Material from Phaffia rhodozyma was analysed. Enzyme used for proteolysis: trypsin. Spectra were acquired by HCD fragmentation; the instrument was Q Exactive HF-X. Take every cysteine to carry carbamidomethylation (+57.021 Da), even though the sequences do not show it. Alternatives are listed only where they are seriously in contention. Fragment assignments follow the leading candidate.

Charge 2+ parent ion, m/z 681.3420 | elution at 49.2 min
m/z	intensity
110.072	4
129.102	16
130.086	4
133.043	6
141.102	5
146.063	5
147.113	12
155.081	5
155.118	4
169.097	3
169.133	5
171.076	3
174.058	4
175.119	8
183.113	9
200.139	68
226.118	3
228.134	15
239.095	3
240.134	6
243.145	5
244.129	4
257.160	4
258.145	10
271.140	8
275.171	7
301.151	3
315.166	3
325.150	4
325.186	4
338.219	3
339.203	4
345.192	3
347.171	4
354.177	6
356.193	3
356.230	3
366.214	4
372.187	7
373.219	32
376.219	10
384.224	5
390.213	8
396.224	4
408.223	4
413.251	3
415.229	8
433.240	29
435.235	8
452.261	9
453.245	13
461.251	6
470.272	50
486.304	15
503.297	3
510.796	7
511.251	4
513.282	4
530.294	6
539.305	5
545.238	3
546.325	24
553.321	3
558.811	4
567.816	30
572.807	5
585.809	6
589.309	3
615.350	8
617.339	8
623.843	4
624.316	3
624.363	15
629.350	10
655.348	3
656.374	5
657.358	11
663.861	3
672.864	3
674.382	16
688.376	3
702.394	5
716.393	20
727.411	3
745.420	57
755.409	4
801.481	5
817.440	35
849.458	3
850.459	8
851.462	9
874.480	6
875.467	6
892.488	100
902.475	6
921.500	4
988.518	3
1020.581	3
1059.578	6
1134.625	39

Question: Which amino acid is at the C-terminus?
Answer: R (arginine).

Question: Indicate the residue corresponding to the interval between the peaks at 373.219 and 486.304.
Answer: Taking the difference yields 113.085, in agreement with leucine or isoleucine (L/I), residue mass 113.084.

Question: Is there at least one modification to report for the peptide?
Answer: Yes. To report: acetylation on the N-terminus and a diglycine remnant of ubiquitin on K3.

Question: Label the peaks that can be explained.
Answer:
175.119 → y(1)
373.219 → y(3)
486.304 → y(4)
615.350 → y(5)
716.393 → y(6)
817.440 → y(7)
1059.578 → y(8)
530.294 → y(8)++
174.058 → b(1)
545.238 → b(3)
356.193 → y(3)-NH3
585.809 → y(9)-H2O++
146.063 → a(1)

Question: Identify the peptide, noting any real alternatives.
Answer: [Acetyl]-MEK[GG]TTELPTR
Assignment confidence: almost certain, 99%

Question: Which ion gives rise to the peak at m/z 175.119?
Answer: The identity of the m/z 175.119 peak is y(1): the last residue (R), charge 1+.

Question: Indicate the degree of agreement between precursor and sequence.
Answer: Error in ppm: +2.8 (calculated m/z 681.3401).

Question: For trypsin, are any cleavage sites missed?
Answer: None were missed.

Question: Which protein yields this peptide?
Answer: Peptidase S33 tripeptidyl aminopeptidase-like, C-terminal (A0A0F7SR38), residues 1 to 10.